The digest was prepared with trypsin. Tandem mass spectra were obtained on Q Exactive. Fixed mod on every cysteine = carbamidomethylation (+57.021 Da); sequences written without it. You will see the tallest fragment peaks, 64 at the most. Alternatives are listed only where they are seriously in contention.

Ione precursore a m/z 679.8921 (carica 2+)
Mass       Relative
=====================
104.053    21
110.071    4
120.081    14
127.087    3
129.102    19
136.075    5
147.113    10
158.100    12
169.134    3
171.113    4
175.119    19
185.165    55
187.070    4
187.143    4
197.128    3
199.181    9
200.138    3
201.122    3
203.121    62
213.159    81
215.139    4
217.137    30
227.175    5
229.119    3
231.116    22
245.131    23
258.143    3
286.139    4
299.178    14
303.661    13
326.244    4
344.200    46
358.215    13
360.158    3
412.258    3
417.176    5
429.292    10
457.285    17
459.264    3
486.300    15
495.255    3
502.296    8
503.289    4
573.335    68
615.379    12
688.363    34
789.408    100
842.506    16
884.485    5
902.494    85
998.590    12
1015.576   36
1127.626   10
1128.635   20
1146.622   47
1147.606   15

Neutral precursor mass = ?
1357.770 Da, where the mass equals 2 times (m/z − 1.00728).

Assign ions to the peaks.
104.05	immonium M
175.12	y1
185.17	a2
187.14	internal LT-CO
197.13	internal LT-H2O
199.18	internal LL-CO
213.16	b2
215.14	internal LT
217.14	internal ML-CO
227.18	internal LL
245.13	internal ML
286.14	internal SPT
344.20	b3
358.22	internal MLL
429.29	a4
457.29	b4
459.26	internal MLLT
486.30	y4
573.34	y5
688.36	y6
789.41	y7
884.49	y8-H2O
902.49	y8
1015.58	y9
1146.62	y10

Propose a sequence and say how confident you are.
{"LVMLLTDSPTIR": "secure"}
Likely interfering peptide: MVEGVNILANAVK (2+, m/z 679.38): y1 147.11, b2 231.12, b3 360.16, y5 502.30, y6 615.38, y8 842.51